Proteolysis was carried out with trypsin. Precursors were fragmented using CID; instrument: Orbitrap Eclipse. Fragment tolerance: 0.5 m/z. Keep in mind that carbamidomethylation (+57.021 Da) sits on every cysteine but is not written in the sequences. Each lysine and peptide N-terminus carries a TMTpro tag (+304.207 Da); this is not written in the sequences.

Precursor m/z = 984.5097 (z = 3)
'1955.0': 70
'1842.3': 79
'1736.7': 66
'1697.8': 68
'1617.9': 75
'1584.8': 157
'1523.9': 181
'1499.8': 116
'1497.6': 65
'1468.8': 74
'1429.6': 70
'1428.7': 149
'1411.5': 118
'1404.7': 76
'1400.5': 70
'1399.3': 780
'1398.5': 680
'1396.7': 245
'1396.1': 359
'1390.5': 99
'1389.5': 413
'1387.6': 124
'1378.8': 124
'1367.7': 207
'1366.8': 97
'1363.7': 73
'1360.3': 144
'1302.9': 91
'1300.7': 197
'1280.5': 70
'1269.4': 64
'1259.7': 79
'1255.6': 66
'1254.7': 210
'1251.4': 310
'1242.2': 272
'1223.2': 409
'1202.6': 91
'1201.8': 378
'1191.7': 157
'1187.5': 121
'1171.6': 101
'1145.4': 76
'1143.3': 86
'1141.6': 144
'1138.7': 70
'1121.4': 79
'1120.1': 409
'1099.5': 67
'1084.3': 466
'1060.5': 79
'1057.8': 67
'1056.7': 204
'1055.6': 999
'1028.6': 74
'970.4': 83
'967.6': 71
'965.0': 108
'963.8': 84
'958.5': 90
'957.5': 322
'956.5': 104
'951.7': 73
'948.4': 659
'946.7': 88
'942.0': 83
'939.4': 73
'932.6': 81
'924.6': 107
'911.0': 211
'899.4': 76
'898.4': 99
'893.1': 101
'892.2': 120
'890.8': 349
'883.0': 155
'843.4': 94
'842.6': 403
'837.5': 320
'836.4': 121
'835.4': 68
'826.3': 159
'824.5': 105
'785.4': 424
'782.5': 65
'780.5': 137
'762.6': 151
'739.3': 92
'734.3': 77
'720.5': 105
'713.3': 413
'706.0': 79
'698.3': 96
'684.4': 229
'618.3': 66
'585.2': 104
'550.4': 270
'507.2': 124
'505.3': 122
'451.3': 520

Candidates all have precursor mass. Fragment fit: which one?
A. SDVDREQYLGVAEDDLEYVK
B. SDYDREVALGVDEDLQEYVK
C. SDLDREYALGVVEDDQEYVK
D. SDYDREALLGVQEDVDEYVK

Chosen: D (SDYDREALLGVQEDVDEYVK).

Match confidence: very strong
Ion assignments: y1 at 451.3; y2 at 550.4; y4 at 842.6; y5 at 957.5; y7 at 1171.6; y8 at 1300.7; y9 at 1428.7; y11 at 1584.8; y12 at 1697.8; y16²⁺ at 1084.3; y18²⁺ at 1223.2; b2 at 507.2; b4 at 785.4; b8 at 1254.7; b9 at 1367.7; b9²⁺ at 684.4; b11 at 1523.9; b11²⁺ at 762.6; b12²⁺ at 826.3; b13²⁺ at 890.8; b14²⁺ at 948.4; b16²⁺ at 1055.6; b17²⁺ at 1120.1; b18²⁺ at 1201.8; b19²⁺ at 1251.4; y4-H2O at 824.5; y14-H2O²⁺ at 932.6; b19-H2O²⁺ at 1242.2; b10²⁺ or y3 at 713.3; b7 or y17²⁺ at 1141.6; y5 13C at 958.5; b8 13C at 1255.6; y9 13C at 1429.6